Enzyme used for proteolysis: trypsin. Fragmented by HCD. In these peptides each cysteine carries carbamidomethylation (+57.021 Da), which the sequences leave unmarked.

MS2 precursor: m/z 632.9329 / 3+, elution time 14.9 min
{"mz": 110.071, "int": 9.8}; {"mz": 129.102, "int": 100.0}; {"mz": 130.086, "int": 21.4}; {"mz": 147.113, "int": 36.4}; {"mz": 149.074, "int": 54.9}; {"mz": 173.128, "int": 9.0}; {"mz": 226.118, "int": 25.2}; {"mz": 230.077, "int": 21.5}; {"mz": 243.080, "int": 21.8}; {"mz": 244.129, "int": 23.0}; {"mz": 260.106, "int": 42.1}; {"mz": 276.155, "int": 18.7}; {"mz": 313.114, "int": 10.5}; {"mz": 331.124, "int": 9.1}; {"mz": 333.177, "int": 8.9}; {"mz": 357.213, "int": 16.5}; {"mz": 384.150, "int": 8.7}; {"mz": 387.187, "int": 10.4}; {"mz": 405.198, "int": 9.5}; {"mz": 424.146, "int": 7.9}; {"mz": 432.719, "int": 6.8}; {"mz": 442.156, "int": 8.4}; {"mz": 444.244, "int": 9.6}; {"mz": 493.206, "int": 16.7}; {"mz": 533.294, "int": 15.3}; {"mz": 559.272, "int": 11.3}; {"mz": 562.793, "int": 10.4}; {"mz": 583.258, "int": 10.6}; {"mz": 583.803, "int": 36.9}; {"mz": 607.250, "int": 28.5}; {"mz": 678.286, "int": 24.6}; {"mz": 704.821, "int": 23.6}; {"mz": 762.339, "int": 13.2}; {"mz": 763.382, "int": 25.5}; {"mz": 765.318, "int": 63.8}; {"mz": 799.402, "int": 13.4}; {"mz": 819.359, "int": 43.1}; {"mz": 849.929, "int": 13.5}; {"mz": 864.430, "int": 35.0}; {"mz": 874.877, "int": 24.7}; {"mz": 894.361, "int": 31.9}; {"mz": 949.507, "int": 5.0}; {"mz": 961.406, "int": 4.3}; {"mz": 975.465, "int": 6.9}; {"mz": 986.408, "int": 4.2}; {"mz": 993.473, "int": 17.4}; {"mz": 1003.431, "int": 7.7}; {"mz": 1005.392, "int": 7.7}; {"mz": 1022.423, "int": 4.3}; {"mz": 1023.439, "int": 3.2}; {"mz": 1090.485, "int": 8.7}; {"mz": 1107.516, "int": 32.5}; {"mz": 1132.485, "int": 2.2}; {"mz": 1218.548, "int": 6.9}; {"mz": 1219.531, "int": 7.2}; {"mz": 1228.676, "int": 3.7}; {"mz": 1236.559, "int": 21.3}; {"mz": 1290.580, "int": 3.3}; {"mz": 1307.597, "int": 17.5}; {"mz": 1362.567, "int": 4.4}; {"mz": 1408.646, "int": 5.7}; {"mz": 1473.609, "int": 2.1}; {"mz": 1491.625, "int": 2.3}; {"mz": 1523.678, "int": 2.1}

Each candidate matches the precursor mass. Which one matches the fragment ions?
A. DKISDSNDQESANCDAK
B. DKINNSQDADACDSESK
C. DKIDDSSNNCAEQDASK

Option A.

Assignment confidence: very high, 99%
Labelled peaks:
129.102: y1-H2O
765.318: y7
147.113: y1
894.361: y8
607.250: y5
226.118: b2-H2O
678.286: y6
244.129: b2
130.086: y1-NH3
493.206: y4
357.213: b3
559.272: b5
444.244: b4
333.177: y3
1003.431: b9
1005.392: y9-NH3
1022.423: y9
986.408: b9-NH3